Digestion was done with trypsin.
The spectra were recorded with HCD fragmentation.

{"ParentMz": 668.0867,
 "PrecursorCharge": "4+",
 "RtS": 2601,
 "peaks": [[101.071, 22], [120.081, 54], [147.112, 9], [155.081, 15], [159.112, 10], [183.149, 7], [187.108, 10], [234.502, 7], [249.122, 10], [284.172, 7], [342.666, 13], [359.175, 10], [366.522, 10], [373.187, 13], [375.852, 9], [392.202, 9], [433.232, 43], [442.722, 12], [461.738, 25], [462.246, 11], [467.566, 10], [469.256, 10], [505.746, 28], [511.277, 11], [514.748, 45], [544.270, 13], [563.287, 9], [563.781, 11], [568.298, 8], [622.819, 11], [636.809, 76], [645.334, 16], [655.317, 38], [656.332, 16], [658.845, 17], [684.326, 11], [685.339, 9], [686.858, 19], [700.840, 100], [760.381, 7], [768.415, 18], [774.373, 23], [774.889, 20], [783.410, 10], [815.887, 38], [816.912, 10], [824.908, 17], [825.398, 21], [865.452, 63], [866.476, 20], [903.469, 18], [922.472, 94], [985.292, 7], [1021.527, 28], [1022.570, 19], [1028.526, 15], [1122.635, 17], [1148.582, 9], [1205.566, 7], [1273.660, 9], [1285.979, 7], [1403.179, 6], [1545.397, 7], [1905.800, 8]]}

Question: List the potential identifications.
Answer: (ac)-YRGQHVTGSPFQFTVGPLGEGGAHK
Certainty: 0.99

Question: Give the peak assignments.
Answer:
700.840: b12^2
922.472: y10
636.809: b11^2
865.452: y9
120.081: immonium F
514.748: b9^2
433.232: y9^2
815.887: b14-H2O^2
655.317: y7
505.746: b9-H2O^2
1021.527: y11
461.738: y10^2
774.373: b13^2
101.071: immonium Q
824.908: b14^2
155.081: internal GP
373.187: internal PFQ
342.666: b5^2
442.722: b7^2
684.326: b5
511.277: y11^2
467.566: b12^3
249.122: internal FT
469.256: y5
375.852: b10^3
392.202: b6^2
147.112: y1
284.172: y2